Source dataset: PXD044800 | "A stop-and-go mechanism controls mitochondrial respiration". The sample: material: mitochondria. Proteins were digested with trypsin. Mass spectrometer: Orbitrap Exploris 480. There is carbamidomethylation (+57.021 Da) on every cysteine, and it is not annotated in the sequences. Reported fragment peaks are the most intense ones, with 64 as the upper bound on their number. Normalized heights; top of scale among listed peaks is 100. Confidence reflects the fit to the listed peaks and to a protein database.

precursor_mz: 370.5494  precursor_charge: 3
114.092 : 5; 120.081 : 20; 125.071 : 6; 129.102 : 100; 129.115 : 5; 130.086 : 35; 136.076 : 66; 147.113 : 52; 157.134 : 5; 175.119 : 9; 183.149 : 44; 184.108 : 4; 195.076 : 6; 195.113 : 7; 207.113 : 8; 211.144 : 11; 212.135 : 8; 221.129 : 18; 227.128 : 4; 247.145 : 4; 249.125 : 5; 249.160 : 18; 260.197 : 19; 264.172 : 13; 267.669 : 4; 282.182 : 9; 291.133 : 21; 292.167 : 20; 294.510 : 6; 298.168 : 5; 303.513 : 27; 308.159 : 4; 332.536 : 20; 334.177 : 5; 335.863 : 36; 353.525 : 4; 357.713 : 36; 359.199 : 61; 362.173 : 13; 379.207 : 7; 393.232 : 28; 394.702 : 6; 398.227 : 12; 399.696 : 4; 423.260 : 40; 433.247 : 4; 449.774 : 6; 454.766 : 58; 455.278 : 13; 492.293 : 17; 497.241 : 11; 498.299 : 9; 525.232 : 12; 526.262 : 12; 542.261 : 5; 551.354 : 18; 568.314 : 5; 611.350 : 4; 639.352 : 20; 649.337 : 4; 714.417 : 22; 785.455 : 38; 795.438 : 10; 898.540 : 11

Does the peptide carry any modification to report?
No modification to report.

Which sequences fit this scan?
1. NPIAYKYIK | 99%

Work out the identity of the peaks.
129.102 is y1-H2O | 130.086 is y1-NH3 | 136.076 is imm Y | 147.113 is y1 | 184.108 is a2 | 195.076 is b2-NH3 | 212.135 is y3 2+ | 260.197 is y2 | 267.669 is y4-NH3 2+ | 282.182 is int(PIA) | 308.159 is b3-NH3 | 332.536 is y8 3+ | 357.713 is y5 2+ | 393.232 is y6 2+ | 423.260 is y3 | 449.774 is y7 2+ | 498.299 is y8 2+ | 526.262 is int(AYKY) | 542.261 is b5-NH3 | 551.354 is y4 | 568.314 is int(YKYI) | 714.417 is y5 | 785.455 is y6 | 898.540 is y7